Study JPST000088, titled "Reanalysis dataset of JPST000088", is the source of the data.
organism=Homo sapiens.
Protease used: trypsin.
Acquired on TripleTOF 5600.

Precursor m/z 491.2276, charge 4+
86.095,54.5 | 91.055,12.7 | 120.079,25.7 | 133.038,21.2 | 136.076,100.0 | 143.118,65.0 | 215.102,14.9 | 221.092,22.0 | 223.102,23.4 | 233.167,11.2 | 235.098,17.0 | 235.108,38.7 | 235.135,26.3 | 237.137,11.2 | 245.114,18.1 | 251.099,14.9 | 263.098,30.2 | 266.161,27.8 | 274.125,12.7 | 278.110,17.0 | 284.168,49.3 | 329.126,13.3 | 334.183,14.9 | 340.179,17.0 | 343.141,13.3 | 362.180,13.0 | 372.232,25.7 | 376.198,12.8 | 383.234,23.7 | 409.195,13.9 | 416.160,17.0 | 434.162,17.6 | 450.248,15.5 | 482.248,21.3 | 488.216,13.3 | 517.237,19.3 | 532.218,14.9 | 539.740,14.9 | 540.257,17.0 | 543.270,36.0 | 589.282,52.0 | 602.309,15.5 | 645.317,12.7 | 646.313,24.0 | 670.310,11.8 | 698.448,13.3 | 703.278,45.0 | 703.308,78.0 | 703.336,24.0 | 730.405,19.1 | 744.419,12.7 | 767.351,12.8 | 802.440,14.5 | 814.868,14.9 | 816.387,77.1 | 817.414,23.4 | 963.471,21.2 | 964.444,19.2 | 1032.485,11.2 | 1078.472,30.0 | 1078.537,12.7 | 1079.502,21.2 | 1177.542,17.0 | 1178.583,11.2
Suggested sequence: GLYGGSSYVDFLC(cam)C(cam)VHK, very high, 98%
Precursor mass error: +0.1 ppm
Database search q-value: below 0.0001
Protein match: Protein transport protein Sec24D (SEC24D, O94855)
Measured neutral mass: 1960.881 Da
Peaks accounted for: 284.168 -> y2, 383.234 -> y3, 543.270 -> y4, 703.308 -> y5, 235.108 -> y5^3+, 816.387 -> y6, 963.471 -> y7, 1078.472 -> y8, 539.740 -> y8^2+, 1177.542 -> y9, 589.282 -> y9^2+, 814.868 -> y14^2+, 334.183 -> b3, 266.161 -> y2-H2O, 517.237 -> b6-H2O, 767.351 -> b8-H2O, 143.118 -> a2, 215.102 -> int VD, 221.092 -> int YG, 237.137 -> int VH, 86.095 -> L/I immonium, 120.079 -> F immonium, 136.076 -> Y immonium